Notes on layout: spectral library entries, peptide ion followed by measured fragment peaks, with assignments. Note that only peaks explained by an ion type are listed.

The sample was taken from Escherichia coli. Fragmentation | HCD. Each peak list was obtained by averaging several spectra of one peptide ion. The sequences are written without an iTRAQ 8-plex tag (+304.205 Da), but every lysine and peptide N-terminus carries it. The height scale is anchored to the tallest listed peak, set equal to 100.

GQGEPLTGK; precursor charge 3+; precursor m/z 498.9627
102.056 -> 47 "E immonium"
305.212 -> 50 "cleaved tag"
362.233 -> 67 "b_1"
451.319 -> 81 "y_1"
490.293 -> 37 "b_2"
508.341 -> 80 "y_2"
547.315 -> 54 "b_3"
609.389 -> 58 "y_3"
648.363 -> 33 "a_4"
676.358 -> 100 "b_4"
Match confidence: very high

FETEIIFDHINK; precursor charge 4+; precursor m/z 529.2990
102.056 -> 100 "E immonium"
110.072 -> 100 "H immonium"
203.103 -> 18 "ET-CO internal"
213.088 -> 18 "ET-H2O internal"
231.098 -> 29 "ET internal"
253.094 -> 31 "DH internal"
305.211 -> 39 "cleaved tag"
400.163 -> 36 "FDH internal"
408.256 -> 34 "y_4 2+"
424.285 -> 17 "a_1"
451.319 -> 72 "y_1"
452.277 -> 74 "b_1"
513.247 -> 19 "IFDH internal"
539.304 -> 30 "y_6 2+"
565.359 -> 74 "y_2"
581.323 -> 49 "b_2"
595.847 -> 26 "y_7 2+"
664.361 -> 27 "b_3-H2O"
678.445 -> 36 "y_3"
682.370 -> 18 "b_3"
811.414 -> 40 "b_4"
Match confidence: very high